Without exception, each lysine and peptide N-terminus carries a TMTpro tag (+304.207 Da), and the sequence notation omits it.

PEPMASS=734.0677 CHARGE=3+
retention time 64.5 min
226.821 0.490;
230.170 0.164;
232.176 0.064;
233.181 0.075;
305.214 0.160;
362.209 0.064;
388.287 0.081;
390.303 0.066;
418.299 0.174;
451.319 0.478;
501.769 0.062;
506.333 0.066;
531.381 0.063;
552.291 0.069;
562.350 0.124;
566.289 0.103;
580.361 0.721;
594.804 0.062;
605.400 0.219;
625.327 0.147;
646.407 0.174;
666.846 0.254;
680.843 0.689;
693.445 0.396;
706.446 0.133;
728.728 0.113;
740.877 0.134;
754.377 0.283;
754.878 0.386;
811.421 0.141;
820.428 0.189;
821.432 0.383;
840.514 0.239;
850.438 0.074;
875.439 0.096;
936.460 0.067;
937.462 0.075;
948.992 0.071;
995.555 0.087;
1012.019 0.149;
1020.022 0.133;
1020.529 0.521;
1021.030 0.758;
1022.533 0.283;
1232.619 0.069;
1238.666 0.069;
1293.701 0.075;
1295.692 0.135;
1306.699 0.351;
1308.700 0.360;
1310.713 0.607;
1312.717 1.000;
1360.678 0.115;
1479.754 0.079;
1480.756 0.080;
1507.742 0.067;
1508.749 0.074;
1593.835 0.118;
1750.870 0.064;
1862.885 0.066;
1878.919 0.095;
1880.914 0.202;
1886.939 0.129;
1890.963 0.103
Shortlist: {"FRDGSYTTQFIEK": "99%"}
Mods: only the fixed ones
Monoisotopic mass: 2199.1821 Da
Intensity explained: 33%
Backbone bonds with an ion: 7 of 12
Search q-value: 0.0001
Protein: Pyruvate carboxylase (Bd3861, Q6MGR3)
Location: 433-445
Order not shown by the fragments: F1-D3, G4-T7
Peak labels:
451.319,y1
580.361,y2
693.445,y3
840.514,y4
362.209,b3++
566.289,b7++
1232.619,b8
1360.678,b9
680.843,b9++
1507.742,b10
754.377,b10++
875.439,b12++
562.350,y2-H2O
850.438,b5-NH3
1479.754,a10
305.214,cleaved tag
754.878,b10++ isotope
1480.756,a10 isotope
1508.749,b10 isotope

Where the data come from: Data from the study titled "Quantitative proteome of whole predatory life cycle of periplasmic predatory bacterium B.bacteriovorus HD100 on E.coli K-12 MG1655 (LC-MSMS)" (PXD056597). Species: Bdellovibrio bacteriovorus HD100. Conditions of this sample: strain: HD100 and K-12 MG1655; material: cell pellet; genotype: wild type; medium: Ca/HEPES buffer. The peptides come from proteins digested with trypsin. For these measurements the instrument was Orbitrap Fusion Lumos.